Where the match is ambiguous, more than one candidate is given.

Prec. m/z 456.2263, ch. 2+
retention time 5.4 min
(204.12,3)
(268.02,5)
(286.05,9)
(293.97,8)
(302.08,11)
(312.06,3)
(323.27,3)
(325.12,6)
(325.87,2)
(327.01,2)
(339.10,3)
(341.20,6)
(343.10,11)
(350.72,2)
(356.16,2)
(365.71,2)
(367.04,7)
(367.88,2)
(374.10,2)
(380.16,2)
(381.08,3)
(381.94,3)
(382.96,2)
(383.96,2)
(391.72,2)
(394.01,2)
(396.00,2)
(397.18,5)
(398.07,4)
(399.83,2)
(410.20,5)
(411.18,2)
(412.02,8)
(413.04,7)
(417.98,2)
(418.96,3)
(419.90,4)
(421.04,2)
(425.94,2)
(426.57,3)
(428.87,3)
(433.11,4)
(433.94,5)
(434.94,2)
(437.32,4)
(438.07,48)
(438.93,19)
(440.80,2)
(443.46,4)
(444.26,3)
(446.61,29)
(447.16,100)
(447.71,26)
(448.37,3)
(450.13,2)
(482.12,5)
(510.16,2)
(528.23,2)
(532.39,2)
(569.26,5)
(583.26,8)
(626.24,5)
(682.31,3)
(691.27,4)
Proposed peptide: QTVTDYGK
Certainty: very strong
Close rivals: none in contention
Molecular formula: C39H62N10O15 | Calculated monoisotopic mass: 910.4396 Da | Intensity explained: 32% | Bond coverage: 5 of 7 | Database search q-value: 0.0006 | Precursor neutral mass: 910.438 Da | Order not shown by the fragments: Q1-T2, G7-K8
What each peak is: 204.12 y2; 312.06 b3-17; 367.04 y3; 367.88 y3 isotope; 412.02 b4-18; 447.16 p-18^2; 482.12 y4; 583.26 y5; 682.31 y6; 691.27 b6-17

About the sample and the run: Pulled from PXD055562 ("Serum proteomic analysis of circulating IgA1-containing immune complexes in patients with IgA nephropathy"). The specimen is from Homo sapiens. Sample details: material: blood serum; extract: monomeric IgA1 fraction. Digestion was done with trypsin. The spectra were recorded on LTQ Orbitrap Velos. Fragment m/z values are accurate only to about 0.5.